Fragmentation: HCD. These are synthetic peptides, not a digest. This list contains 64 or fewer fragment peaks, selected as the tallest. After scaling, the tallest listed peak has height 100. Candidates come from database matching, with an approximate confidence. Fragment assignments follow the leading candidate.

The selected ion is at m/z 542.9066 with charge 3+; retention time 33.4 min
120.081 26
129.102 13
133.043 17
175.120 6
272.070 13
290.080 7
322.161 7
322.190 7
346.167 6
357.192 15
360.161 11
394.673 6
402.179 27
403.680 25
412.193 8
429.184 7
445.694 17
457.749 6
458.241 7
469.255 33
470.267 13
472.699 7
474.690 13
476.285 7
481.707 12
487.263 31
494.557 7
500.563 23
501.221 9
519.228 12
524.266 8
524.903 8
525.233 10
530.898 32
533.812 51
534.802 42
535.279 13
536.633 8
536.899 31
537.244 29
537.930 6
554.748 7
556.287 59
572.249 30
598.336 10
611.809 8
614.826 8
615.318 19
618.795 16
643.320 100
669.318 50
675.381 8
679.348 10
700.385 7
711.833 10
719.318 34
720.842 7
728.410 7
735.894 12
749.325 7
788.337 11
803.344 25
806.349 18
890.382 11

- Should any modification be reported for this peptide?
  Yes, specifically carbamidomethylation on C2 and carbamidomethylation on C8.

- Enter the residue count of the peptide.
  Length: 13 residues.

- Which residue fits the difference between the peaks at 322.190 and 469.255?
  Observed 147.065, residue mass 147.068, matched to phenylalanine (F).

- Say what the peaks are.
  175.120 [y(1)] | 322.190 [y(2)] | 469.255 [y(3)] | 556.287 [y(4)] | 643.320 [y(5)] | 322.161 [y(5)²⁺] | 803.344 [y(6)] | 402.179 [y(6)²⁺] | 890.382 [y(7)] | 445.694 [y(7)²⁺] | 554.748 [y(9)²⁺] | 618.795 [y(10)²⁺] | 669.318 [y(11)²⁺] | 290.080 [b(2)] | 519.228 [b(4)] | 272.070 [b(2)-H2O] | 572.249 [b(5)-H2O] | 719.318 [b(6)-H2O] | 360.161 [b(6)-H2O²⁺] | 806.349 [b(7)-H2O] | 403.680 [b(7)-H2O²⁺] | 536.899 [p-H2O³⁺] | 120.081 [imm. F] | 133.043 [imm. C(cam)]

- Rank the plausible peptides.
  EC[Carbamidomethyl]TKAFSC[Carbamidomethyl]SSFFR
Match probability: 0.99
Competing matches: none in contention

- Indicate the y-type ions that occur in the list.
  y1, y2, y3, y4, y5, y6, y7, y9, y10 and y11.